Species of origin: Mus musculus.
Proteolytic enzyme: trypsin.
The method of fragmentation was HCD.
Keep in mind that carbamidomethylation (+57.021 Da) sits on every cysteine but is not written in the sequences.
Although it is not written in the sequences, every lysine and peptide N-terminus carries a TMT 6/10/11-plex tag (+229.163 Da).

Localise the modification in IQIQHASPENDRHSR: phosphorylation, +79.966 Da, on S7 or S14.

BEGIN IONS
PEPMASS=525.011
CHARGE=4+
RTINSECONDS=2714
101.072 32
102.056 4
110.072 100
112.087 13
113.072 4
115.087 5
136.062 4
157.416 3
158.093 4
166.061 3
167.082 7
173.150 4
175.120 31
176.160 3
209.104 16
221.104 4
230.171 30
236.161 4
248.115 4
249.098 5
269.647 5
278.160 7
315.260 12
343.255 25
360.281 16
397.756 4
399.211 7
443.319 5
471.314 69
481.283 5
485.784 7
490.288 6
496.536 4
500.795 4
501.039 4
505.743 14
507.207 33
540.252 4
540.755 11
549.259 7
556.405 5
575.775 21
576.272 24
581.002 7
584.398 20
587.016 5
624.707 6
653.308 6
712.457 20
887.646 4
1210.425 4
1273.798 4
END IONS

The answer is S7, corresponding to IQIQHAS(ph)PENDRHSR. The evidence from y4++ at 278.160, y3 at 399.211 and y8++ at 505.743 fits S7 and not S14.

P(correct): 99%
Fragment ions:
175.120: y1
399.211: y3
278.160: y4++
505.743: y8++
343.255: b1
471.314: b2
584.398: b3
712.457: b4
158.093: y1-NH3
269.647: y4-NH3++
653.308: y5-NH3
540.252: y9-H3PO4++
575.775: y10-H3PO4++
315.260: a1
443.319: a2
556.405: a3
209.104: internal HA
101.072: Imm-Q
102.056: Imm-E
110.072: Imm-H
112.087: Imm-R-NH3
230.171: tag ion
576.272: y10-H3PO4++ iso1